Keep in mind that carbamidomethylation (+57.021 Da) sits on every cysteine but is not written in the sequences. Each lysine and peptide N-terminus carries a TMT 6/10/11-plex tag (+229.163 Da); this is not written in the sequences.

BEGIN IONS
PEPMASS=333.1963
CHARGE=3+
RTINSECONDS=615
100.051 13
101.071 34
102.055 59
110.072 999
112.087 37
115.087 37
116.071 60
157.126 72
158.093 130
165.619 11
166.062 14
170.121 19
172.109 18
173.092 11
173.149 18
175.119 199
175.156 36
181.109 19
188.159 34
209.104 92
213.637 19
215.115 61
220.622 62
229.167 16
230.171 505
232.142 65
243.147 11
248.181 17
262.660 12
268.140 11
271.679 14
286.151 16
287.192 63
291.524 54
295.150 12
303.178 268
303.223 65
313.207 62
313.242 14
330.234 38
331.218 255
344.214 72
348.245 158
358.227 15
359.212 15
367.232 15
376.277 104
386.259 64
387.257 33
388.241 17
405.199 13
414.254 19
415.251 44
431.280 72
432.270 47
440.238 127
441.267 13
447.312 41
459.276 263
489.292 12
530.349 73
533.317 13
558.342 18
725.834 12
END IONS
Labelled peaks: {"y1 +R": 175.119, "y2 +G": 232.142, "y3 +A": 303.178, "y4 +H": 440.238, "y4++": 220.622, "b1 +T": 331.218, "b2 +Q": 459.276, "b3 +V": 558.342, "y1-NH3": 158.093, "y2-NH3": 215.115, "y3-NH3": 286.151, "b2-H2O": 441.267, "a1": 303.223, "a2": 431.280, "a3": 530.349, "internal HA-CO": 181.109, "internal HA": 209.104, "immonium Q": 101.071, "immonium H": 110.072, "immonium R-NH3": 112.087, "tag ion": 230.171}
Candidate: TQVHAGR (very strong)
Modifications: only the fixed ones | Chemical formula: C39[13C]4H73N14[15N]O12 | Calculated mass: 996.5668 Da | Explained intensity: 70% | Backbone bonds with an ion: 6 of 6 | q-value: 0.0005 | Protein match: Basement membrane-specific heparan sulfate proteoglycan core protein (HSPG2, P98160) | Position in protein: 1965-1971 | Protein's organism: Homo sapiens | Measured neutral mass: 996.567 Da | Order taken from the database: none

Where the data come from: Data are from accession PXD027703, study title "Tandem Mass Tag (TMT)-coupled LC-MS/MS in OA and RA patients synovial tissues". Sample organism: Homo sapiens. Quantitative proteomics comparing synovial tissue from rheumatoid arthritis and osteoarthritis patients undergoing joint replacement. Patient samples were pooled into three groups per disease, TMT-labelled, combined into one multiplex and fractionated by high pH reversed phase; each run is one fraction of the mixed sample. The proteins were cleaved with trypsin. Mass spectrometer: Q Exactive. Fragmentation method: HCD.